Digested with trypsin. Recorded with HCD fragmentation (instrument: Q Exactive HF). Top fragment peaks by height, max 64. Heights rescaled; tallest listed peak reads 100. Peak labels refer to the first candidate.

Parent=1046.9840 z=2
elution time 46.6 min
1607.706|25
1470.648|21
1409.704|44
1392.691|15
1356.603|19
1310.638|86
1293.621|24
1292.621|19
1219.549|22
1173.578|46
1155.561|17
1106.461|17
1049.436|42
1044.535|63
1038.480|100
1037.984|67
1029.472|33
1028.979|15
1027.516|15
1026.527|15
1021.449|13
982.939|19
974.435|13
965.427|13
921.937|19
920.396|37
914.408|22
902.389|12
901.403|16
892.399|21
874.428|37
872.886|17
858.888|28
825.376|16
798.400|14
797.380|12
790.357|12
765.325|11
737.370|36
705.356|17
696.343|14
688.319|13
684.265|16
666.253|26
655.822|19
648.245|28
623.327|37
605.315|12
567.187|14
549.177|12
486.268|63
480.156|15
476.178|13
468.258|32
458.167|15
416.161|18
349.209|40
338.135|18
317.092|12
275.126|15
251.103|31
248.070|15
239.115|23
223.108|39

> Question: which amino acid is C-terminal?
Lysine, written K.

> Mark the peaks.
349.21 -> y3; 486.27 -> y4; 623.33 -> y5; 737.37 -> y6; 874.43 -> y7; 1044.54 -> y9; 1173.58 -> y10; 1310.64 -> y11; 655.82 -> y11^2; 1409.70 -> y12; 705.36 -> y12^2; 798.40 -> y14^2; 921.94 -> y16^2; 251.10 -> b2; 338.14 -> b3; 684.27 -> b6; 920.40 -> b8; 1049.44 -> b9; 1106.46 -> b10; 1219.55 -> b11; 1356.60 -> b12; 1470.65 -> b13; 1607.71 -> b14; 872.89 -> b15^2; 468.26 -> y4-H2O; 605.32 -> y5-H2O; 1026.53 -> y9-H2O; 1027.52 -> y9-NH3; 1155.56 -> y10-H2O; 1292.62 -> y11-H2O; 1293.62 -> y11-NH3; 1392.69 -> y12-NH3; 480.16 -> b4-H2O; 567.19 -> b5-H2O; 666.25 -> b6-H2O; 765.33 -> b7-H2O; 902.39 -> b8-H2O; 914.41 -> b16-H2O^2; 965.43 -> b17-NH3^2; 223.11 -> a2; 892.40 -> a8; 1021.45 -> a9; 1037.98 -> precursor-H2O^2; 1038.48 -> precursor-NH3^2; 239.12 -> internal HT; 248.07 -> internal SC(cam); 275.13 -> internal HH

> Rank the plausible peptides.
#1 SYSC(cam)SVVHEGLHNHHTTK, firm